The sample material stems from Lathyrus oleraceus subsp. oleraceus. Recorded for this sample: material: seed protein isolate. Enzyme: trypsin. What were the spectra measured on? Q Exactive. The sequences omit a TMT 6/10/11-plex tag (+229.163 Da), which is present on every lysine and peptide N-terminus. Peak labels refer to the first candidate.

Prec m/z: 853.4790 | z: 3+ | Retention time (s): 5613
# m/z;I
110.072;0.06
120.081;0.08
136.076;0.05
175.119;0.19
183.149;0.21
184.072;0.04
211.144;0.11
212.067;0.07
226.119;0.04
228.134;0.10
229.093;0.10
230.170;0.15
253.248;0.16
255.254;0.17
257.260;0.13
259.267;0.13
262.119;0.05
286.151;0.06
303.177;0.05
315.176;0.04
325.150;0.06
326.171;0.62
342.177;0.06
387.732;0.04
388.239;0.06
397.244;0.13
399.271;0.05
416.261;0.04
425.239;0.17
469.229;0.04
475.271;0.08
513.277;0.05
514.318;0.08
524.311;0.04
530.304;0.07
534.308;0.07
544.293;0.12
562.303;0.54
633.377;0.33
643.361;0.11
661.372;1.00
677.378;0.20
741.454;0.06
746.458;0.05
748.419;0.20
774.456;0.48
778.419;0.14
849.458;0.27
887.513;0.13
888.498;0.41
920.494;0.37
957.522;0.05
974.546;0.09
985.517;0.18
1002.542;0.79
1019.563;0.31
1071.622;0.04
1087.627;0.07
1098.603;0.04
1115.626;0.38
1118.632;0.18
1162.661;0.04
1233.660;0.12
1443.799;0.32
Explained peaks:
m/z 175.119: y1+ +R
m/z 303.177: y2+ +Q
m/z 416.261: y3+ +L
m/z 530.304: y4+ +N
m/z 677.378: y5+ +F
m/z 778.419: y6+ +T
m/z 849.458: y7+ +A
m/z 920.494: y8+ +A
m/z 1019.563: y9+ +V
m/z 1118.632: y10+ +V
m/z 1233.660: y11+ +D
m/z 1443.799: y13+ +PL
m/z 388.239: b2+ +GT
m/z 475.271: b3+ +S
m/z 562.303: b4+ +S
m/z 661.372: b5+ +V
m/z 774.456: b6+ +I
m/z 888.498: b7+ +N
m/z 1002.542: b8+ +N
m/z 1115.626: b9+ +L
m/z 286.151: y2-NH3+
m/z 513.277: y4-NH3+
m/z 544.293: b4-H2O+
m/z 643.361: b5-H2O+
m/z 985.517: b8-NH3+
m/z 1098.603: b9-NH3+
m/z 534.308: a4+
m/z 633.377: a5+
m/z 746.458: a6+
m/z 974.546: a8+
m/z 1087.627: a9+
m/z 183.149: internal-LP-CO
m/z 211.144: internal-LP
m/z 228.134: internal-IN
m/z 229.093: internal-NN
m/z 262.119: internal-FN
m/z 326.171: internal-PLD
m/z 342.177: internal-INN
m/z 425.239: internal-PLDV
m/z 524.311: internal-PLDVV
m/z 120.081: imm F
m/z 230.170: whole tag
Assignment: GTSSVINNLPLDVVAATFNLQR (99%)
Modifications: only the fixed ones
Mass error: +3.3 ppm
Share of listed intensity explained: 83%
Bond coverage: 19 of 21
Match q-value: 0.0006
Observed mass: 2557.415 Da
Peptide ends: one end was not made by the enzyme
Order taken from the database: G1-T2, P10-L11